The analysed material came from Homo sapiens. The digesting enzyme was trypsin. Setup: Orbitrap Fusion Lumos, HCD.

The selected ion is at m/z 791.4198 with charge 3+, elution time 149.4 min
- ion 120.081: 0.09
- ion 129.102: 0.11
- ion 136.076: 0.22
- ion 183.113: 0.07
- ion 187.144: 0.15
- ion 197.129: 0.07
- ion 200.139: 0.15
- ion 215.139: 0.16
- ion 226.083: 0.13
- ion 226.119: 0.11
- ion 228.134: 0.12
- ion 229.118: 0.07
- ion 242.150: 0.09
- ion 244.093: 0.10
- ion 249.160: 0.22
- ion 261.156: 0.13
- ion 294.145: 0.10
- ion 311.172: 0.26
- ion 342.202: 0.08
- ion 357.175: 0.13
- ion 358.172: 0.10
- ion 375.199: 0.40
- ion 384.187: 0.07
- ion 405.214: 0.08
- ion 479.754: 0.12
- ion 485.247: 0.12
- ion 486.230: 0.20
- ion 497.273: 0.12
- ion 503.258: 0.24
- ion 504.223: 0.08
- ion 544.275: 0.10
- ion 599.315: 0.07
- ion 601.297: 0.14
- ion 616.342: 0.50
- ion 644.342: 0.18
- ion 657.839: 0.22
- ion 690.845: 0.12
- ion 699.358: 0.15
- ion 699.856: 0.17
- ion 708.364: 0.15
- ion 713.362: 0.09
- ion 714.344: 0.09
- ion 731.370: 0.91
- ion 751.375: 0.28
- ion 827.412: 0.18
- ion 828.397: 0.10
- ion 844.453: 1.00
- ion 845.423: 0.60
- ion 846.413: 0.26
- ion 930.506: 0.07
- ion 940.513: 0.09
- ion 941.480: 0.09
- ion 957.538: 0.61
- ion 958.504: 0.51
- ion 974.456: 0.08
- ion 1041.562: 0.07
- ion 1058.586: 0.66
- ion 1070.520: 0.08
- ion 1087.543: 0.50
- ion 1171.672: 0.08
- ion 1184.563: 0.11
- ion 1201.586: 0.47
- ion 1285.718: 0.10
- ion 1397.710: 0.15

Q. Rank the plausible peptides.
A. IPQGTFSNLENLTLLDLQNNK
Probability correct: 90%
Also possible: PIQGTFSNLENLTLLDLQNNK (5%)
These differ by one swap of neighbours.

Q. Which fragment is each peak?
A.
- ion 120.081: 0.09 [F immonium]
- ion 129.102: 0.11 [y1-H2O]
- ion 136.076: 0.22 [?]
- ion 183.113: 0.07 [?]
- ion 187.144: 0.15 [int. LT-CO]
- ion 197.129: 0.07 [int. LT-H2O]
- ion 200.139: 0.15 [int. NL-CO]
- ion 215.139: 0.16 [int. LT]
- ion 226.083: 0.13 [int. EN-H2O]
- ion 226.119: 0.11 [int. PQ]
- ion 228.134: 0.12 [int. NL]
- ion 229.118: 0.07 [int. LD]
- ion 242.150: 0.09 [int. LQ]
- ion 244.093: 0.10 [int. EN]
- ion 249.160: 0.22 [?]
- ion 261.156: 0.13 [y2]
- ion 294.145: 0.10 [?]
- ion 311.172: 0.26 [?]
- ion 342.202: 0.08 [int. LLD]
- ion 357.175: 0.13 [int. NLE]
- ion 358.172: 0.10 [y3-NH3]
- ion 375.199: 0.40 [y3]
- ion 384.187: 0.07 [int. PQGT]
- ion 405.214: 0.08 [?]
- ion 479.754: 0.12 [?]
- ion 485.247: 0.12 [y4-H2O]
- ion 486.230: 0.20 [y4-NH3]
- ion 497.273: 0.12 [b5]
- ion 503.258: 0.24 [y4]
- ion 504.223: 0.08 [?]
- ion 544.275: 0.10 [?]
- ion 599.315: 0.07 [y5-NH3]
- ion 601.297: 0.14 [?]
- ion 616.342: 0.50 [y5]
- ion 644.342: 0.18 [b6]
- ion 657.839: 0.22 [?]
- ion 690.845: 0.12 [?]
- ion 699.358: 0.15 [?]
- ion 699.856: 0.17 [?]
- ion 708.364: 0.15 [?]
- ion 713.362: 0.09 [b7-H2O]
- ion 714.344: 0.09 [b7-NH3]
- ion 731.370: 0.91 [b7]
- ion 751.375: 0.28 [?]
- ion 827.412: 0.18 [b8-H2O]
- ion 828.397: 0.10 [b8-NH3]
- ion 844.453: 1.00 [y7]
- ion 845.423: 0.60 [b8]
- ion 846.413: 0.26 [?]
- ion 930.506: 0.07 [a9]
- ion 940.513: 0.09 [y8-NH3]
- ion 941.480: 0.09 [b9-NH3]
- ion 957.538: 0.61 [y8]
- ion 958.504: 0.51 [b9]
- ion 974.456: 0.08 [?]
- ion 1041.562: 0.07 [y9-NH3]
- ion 1058.586: 0.66 [y9]
- ion 1070.520: 0.08 [b10-NH3]
- ion 1087.543: 0.50 [b10]
- ion 1171.672: 0.08 [y10]
- ion 1184.563: 0.11 [b11-NH3]
- ion 1201.586: 0.47 [b11]
- ion 1285.718: 0.10 [y11]
- ion 1397.710: 0.15 [b13-H2O]

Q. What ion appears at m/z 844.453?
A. Ion: y7. m/z: 844.453. Corresponds to the last 7 residues (LDLQNNK), charge 1+.

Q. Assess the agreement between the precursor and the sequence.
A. From the calculated m/z, 791.4201, an error of -0.3 ppm follows.